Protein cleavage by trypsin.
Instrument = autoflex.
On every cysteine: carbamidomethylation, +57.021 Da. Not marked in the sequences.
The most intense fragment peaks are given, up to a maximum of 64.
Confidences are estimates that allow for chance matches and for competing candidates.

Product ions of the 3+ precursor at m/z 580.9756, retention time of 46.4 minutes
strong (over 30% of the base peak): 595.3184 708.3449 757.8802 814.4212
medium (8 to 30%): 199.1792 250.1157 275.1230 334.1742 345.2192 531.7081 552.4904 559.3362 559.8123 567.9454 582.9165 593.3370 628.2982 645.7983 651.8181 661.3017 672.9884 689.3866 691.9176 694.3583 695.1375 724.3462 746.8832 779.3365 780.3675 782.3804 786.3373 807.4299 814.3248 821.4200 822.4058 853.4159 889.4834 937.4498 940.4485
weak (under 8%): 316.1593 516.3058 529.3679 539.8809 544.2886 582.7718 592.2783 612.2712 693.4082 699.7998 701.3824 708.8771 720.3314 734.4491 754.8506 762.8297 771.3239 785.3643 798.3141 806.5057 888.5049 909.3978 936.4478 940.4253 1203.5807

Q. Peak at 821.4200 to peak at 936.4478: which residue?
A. Observed difference: 115.0278. Matching residue: aspartate (D). Residue mass: 115.0269.

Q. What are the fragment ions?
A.
199.1792  a2
334.1742  int(YAV)
345.2192  y3
592.2783  y11-H2O++
595.3184  y5
651.8181  y12++
708.3449  y13++
734.4491  b7
757.8802  y14++
814.4212  y15++
821.4200  y7
936.4478  y8

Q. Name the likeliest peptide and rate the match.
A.
1. LLVLTHGADPESYAVR	near certain, 99%